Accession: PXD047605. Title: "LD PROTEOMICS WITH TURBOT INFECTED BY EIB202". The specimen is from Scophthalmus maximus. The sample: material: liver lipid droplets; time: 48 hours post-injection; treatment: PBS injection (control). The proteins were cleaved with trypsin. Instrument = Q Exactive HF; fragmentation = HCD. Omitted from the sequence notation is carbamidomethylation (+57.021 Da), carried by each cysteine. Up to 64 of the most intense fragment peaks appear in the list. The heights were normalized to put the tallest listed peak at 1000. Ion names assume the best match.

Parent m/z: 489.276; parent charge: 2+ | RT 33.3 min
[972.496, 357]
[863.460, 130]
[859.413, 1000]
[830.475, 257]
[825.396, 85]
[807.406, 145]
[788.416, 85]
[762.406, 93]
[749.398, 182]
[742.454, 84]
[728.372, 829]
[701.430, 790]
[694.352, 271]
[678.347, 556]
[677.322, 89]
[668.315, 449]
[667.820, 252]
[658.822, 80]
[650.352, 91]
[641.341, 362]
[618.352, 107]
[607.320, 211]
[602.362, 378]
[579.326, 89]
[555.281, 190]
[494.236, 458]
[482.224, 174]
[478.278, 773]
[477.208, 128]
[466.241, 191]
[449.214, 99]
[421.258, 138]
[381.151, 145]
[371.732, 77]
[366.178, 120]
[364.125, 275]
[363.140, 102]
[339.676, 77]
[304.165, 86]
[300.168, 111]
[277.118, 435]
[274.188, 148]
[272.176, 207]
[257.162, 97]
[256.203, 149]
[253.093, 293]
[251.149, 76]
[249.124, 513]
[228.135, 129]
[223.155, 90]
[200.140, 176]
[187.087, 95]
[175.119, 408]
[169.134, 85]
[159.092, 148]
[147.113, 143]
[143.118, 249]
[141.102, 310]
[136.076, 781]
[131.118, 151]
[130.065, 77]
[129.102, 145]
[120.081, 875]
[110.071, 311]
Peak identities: 175.119 (y1 +R), 274.188 (y2 +V), 602.362 (y5 +NTL), 701.430 (y6 +V), 830.475 (y7 +E), 277.118 (b2 +FE), 257.162 (y2-NH3), 249.124 (a2), 120.081 (immonium F)
Peptide matches:
1. FEVNTLVR [very high]
Mods: none; Elemental formula: C44H72N12O13; Calculated monoisotopic mass: 976.5342 Da; Bond coverage: 5 of 7; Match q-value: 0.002
Likely also present: IQDHIMSYGFVR, 3+, precursor 489.25. Ions: 421.258 (y3), 478.278 (y4), 494.236 (b4), 607.320 (b5), 641.341 (y5), 728.372 (y6), 825.396 (b7), 859.413 (y7), 972.496 (y8)